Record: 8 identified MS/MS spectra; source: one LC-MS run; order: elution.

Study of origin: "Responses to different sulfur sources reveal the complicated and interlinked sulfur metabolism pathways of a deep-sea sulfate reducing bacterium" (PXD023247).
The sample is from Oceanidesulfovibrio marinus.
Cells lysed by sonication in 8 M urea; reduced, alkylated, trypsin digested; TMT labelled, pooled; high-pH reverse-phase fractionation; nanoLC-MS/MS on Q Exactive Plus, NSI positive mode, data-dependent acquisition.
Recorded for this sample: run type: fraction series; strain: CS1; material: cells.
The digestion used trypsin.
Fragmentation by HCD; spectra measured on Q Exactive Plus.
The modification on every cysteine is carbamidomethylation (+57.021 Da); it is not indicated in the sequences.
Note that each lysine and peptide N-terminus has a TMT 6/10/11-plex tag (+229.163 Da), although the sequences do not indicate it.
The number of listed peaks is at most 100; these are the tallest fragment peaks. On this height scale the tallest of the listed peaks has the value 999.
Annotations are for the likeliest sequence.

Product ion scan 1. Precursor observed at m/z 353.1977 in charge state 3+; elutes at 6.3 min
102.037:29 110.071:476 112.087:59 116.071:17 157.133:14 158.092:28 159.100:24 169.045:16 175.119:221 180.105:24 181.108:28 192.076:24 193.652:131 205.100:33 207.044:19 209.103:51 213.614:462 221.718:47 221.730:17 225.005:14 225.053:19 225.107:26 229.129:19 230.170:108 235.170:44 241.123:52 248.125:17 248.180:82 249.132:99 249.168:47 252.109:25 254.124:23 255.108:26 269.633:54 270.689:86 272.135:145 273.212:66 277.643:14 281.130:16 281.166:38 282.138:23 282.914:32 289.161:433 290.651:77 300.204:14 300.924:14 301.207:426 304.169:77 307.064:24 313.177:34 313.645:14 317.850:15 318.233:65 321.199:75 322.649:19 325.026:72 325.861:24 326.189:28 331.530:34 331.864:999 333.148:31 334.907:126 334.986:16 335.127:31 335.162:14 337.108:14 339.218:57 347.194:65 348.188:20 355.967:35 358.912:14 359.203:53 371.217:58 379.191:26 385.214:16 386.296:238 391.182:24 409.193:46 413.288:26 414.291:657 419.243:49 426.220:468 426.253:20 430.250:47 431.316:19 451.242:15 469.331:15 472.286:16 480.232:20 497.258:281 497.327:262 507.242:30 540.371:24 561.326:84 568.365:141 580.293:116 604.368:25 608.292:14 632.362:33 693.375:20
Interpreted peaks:
175.119  y1+ +R
289.161  y2+ +N
426.220  y3+ +H
213.614  y3++
497.258  y4+ +A
249.132  y4++
322.649  y5++ +M(ox)
379.191  y6++ +I
301.207  b1+ +A
414.291  b2+ +I
561.326  b3+ +M(ox)
632.362  b4+ +A
385.214  b5++ +H
158.092  y1-NH3+
272.135  y2-NH3+
409.193  y3-NH3+
205.100  y3-NH3++
480.232  y4-NH3+
580.293  y5-CH4SO+
290.651  y5-CH4SO++
693.375  y6-CH4SO+
497.327  b3-CH4SO+
568.365  b4-CH4SO+
273.212  a1+
386.296  a2+
604.368  a4+
331.864  precursor-CH4SO+++
347.194  precursor-H2O+++
181.108  internal AH-CO
209.103  internal AH
252.109  internal HN
110.071  immonium H
112.087  immonium R-NH3
230.170  tag ion
Likeliest peptide: AIM(ox)AHNR
Certainty: firm
Monoisotopic mass: 1056.5701 Da
Precursor error: +1.1 ppm

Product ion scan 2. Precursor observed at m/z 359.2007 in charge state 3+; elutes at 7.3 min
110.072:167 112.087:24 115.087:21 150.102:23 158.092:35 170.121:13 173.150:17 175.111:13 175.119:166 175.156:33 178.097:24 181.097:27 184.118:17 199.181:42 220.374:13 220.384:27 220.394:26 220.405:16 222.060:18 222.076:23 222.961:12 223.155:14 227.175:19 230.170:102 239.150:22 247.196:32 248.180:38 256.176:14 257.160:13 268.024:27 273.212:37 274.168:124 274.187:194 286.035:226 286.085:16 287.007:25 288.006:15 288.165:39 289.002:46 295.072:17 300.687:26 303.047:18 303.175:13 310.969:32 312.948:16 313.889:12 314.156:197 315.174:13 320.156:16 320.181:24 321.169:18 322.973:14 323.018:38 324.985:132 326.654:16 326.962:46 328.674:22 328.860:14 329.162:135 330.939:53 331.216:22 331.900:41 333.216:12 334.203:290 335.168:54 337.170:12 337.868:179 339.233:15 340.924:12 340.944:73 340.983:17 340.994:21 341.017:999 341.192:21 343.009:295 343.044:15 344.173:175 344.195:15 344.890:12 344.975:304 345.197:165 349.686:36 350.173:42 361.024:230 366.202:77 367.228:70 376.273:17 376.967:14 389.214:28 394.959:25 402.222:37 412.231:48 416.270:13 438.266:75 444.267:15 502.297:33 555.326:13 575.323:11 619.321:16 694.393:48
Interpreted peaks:
175.119  y1+ +R
366.202  y6++
345.197  b1+ +D
444.267  b2+ +V
300.687  b3++ +R
158.092  y1-NH3+
412.231  y4-CH4SO+
334.203  y6-CH4SO++
416.270  a2+
337.868  precursor-CH4SO+++
112.087  immonium R-NH3
230.170  tag ion
Likeliest peptide: DVRPM(ox)GR
Certainty: good
Monoisotopic mass: 1074.5807 Da
Precursor error: -0.4 ppm

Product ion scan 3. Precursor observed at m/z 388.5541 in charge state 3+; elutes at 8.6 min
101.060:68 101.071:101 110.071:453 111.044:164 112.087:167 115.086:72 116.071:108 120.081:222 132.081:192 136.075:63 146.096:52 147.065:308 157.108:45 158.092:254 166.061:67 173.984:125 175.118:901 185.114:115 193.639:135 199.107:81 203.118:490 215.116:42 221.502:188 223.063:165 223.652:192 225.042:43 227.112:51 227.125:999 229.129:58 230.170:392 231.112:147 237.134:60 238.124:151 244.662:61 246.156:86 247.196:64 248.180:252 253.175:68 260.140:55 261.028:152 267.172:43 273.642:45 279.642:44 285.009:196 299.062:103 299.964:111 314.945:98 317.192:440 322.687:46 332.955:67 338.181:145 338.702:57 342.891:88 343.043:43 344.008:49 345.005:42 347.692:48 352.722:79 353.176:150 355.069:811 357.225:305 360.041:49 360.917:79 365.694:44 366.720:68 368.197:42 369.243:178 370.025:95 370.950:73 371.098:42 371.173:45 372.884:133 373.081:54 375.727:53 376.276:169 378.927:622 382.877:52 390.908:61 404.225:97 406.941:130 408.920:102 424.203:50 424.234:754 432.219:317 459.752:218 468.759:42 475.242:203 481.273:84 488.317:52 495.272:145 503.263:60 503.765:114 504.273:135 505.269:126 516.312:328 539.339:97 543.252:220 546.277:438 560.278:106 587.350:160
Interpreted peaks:
175.118  y1+ +R
246.156  y2+ +A
317.192  y3+ +A
432.219  y4+ +D
560.278  y5+ +Q
193.639  b1++ +R
267.172  b2++ +F
366.720  b4++ +AQ
424.234  b5++ +D
459.752  b6++ +A
495.272  b7++ +A
157.108  y1-H2O+
158.092  y1-NH3+
229.129  y2-NH3+
543.252  y5-NH3+
516.312  b2-NH3+
587.350  b3-NH3+
382.877  precursor-NH3+++
101.071  immonium Q
112.087  immonium R-NH3
120.081  immonium F
230.170  tag ion
Likeliest peptide: RFAQDAAR
Certainty: firm
Monoisotopic mass: 1162.6410 Da
Precursor error: -0.4 ppm

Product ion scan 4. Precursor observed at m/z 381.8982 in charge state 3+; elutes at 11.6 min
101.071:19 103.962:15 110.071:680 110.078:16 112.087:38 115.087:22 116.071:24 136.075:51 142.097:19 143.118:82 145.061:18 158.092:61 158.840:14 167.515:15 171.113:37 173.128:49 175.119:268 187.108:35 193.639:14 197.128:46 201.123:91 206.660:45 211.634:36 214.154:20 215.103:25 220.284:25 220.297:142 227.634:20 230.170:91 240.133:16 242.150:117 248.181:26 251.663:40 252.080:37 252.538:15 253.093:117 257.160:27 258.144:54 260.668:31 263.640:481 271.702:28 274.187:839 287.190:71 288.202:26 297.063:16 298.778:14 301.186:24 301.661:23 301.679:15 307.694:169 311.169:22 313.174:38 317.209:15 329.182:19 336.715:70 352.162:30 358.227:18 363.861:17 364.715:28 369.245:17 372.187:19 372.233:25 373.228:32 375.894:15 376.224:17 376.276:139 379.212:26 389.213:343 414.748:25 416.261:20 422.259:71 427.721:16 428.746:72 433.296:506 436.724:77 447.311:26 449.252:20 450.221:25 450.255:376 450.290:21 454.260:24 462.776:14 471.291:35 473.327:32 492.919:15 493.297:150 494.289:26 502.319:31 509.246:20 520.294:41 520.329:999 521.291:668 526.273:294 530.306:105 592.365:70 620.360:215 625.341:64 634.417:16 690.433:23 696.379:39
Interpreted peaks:
175.119  y1+ +R
288.202  y2+ +L
416.261  y3+ +Q
530.306  y4+ +N
193.639  b1++ +R
307.694  b3++ +ID
364.715  b4++ +N
428.746  b5++ +Q
158.092  y1-NH3+
375.894  precursor-H2O+++
376.224  precursor-NH3+++
101.071  immonium Q
112.087  immonium R-NH3
230.170  tag ion
Likeliest peptide: RIDNQLR
Certainty: good
Monoisotopic mass: 1142.6723 Da
Precursor error: +0.4 ppm

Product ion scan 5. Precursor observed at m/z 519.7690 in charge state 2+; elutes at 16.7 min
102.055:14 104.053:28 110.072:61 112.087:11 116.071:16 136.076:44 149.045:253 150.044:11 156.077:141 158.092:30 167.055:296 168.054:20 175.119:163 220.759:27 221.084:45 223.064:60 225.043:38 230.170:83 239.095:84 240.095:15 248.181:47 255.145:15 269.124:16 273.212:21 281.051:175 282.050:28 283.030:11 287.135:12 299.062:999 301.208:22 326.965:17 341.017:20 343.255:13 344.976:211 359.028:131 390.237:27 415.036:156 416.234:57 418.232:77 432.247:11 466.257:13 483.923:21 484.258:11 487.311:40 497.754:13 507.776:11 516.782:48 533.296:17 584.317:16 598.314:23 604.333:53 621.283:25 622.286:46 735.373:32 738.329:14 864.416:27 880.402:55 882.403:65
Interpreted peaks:
175.119  y1+ +R
738.329  y6+
301.208  b1+ +A
432.247  b2+ +M
533.296  b3+ +T
604.333  b4+ +A
735.373  b5+ +M
864.416  b6+ +E
158.092  y1-NH3+
287.135  y2-NH3+
273.212  a1+
102.055  immonium E
104.053  immonium M
112.087  immonium R-NH3
230.170  tag ion
Likeliest peptide: AMTAMER
Certainty: good
Monoisotopic mass: 1037.5201 Da
Precursor error: +3.2 ppm

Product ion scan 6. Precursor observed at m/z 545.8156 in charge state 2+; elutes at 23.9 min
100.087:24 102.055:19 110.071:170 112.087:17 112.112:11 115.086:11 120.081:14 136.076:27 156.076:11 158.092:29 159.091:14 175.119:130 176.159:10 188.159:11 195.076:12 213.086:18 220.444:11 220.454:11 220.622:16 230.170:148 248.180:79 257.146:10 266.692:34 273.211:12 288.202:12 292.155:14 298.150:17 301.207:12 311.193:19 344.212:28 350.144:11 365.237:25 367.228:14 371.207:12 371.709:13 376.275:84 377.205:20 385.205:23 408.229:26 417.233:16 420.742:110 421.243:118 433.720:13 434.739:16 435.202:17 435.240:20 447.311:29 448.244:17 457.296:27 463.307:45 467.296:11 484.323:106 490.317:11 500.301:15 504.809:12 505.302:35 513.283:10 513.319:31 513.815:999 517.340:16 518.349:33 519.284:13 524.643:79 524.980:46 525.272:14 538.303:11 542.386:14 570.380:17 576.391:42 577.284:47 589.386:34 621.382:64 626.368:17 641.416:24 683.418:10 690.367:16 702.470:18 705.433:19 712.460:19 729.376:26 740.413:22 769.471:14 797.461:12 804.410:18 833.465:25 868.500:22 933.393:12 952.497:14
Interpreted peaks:
175.119  y1+ +R
344.212  b1+ +N
457.296  b2+ +L
570.380  b3+ +I
641.416  b4+ +A
712.460  b5+ +A
769.471  b6+ +G
158.092  y1-NH3+
683.418  y7-CH4SO+
542.386  a3+
513.815  precursor-CH4SO++
112.087  immonium R-NH3
230.170  tag ion
Likeliest peptide: NLIAAGM(ox)R
Certainty: good
Monoisotopic mass: 1089.6168 Da
Precursor error: -0.1 ppm
Probable co-eluting peptide: AM(ox)ELNPDHPLVR, charge 3, m/z 546.29; its peaks: b2+ 448.244, y4+ 484.323, b3+ 577.284, y5+ 621.382, b4+ 690.367, b5+ 804.410, y7+ 833.465

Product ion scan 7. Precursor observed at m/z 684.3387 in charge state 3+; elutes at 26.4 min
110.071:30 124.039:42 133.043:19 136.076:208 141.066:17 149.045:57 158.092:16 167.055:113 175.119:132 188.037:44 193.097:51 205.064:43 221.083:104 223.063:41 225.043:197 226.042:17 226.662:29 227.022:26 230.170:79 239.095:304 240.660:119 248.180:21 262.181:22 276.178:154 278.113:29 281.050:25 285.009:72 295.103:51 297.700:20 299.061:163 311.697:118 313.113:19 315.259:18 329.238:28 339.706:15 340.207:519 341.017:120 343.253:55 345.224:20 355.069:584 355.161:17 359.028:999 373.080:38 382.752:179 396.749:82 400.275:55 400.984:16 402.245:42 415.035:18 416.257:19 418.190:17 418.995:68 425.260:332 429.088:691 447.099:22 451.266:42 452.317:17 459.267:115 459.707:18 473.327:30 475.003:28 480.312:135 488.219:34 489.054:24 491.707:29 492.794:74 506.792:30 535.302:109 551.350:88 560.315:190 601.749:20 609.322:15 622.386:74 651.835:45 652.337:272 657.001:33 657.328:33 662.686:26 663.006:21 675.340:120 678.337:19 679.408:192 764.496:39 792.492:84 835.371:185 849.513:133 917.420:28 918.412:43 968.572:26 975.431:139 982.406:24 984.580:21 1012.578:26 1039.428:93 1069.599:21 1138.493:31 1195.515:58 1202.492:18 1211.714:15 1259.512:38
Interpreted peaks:
175.119  y1+ +R
345.224  y3+ +GL
402.245  y4+ +G
459.267  y5+ +G
560.315  y6+ +T
675.340  y7+ +D
835.371  y8+ +C
418.190  y8++
982.406  y9+ +M(ox)
491.707  y9++
1039.428  y10+ +G
1202.492  y11+ +Y
601.749  y11++
1259.512  y12+ +G
343.253  b1+ +L
480.312  b2+ +H
240.660  b2++
551.350  b3+ +A
276.178  b3++
622.386  b4+ +A
311.697  b4++
679.408  b5+ +G
340.207  b5++
792.492  b6+ +L
396.749  b6++
849.513  b7+ +G
425.260  b7++
1012.578  b8+ +Y
506.792  b8++
1069.599  b9+ +G
535.302  b9++
158.092  y1-NH3+
657.328  y7-H2O+
918.412  y9-CH4SO+
459.707  y9-CH4SO++
975.431  y10-CH4SO+
1138.493  y11-CH4SO+
1195.515  y12-CH4SO+
416.257  b7-H2O++
315.259  a1+
452.317  a2+
764.496  a6+
984.580  a8+
663.006  precursor-CH4SO+++
678.337  precursor-H2O+++
278.113  internal GYG
110.071  immonium H
133.043  immonium C(cam)
136.076  immonium Y
230.170  tag ion
Likeliest peptide: LHAAGLGYGM(ox)CDTGGGLR
Certainty: firm
Monoisotopic mass: 2049.9927 Da
Precursor error: +0.8 ppm

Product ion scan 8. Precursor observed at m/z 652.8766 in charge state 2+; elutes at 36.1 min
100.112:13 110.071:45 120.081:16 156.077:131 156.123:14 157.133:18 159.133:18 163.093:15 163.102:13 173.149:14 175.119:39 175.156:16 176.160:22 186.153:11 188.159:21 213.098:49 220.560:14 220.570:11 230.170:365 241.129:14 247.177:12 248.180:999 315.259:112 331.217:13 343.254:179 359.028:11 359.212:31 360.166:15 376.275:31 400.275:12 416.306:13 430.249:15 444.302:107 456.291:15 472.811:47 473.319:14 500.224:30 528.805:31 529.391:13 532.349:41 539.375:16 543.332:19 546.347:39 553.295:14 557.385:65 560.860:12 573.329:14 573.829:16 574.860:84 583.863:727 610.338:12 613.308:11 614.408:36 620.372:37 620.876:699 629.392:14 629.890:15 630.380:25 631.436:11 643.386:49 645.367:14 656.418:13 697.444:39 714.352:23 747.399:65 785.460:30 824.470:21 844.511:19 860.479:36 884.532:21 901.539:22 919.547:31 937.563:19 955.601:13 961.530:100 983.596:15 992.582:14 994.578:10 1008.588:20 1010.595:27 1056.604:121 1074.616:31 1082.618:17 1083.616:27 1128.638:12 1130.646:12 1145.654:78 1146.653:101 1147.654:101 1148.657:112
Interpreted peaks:
175.119  y1+ +R
359.212  b1+ +E
430.249  b2+ +A
543.332  b3+ +I
656.418  b4+ +I
785.460  b5+ +E
884.532  b6+ +V
983.596  b7+ +V
456.291  y4-CH4SO+
331.217  a1+
955.601  a7+
620.876  precursor-CH4SO++
230.170  tag ion
Likeliest peptide: EAIIEVVM(ox)R
Certainty: good
Monoisotopic mass: 1303.7373 Da
Precursor error: +1.1 ppm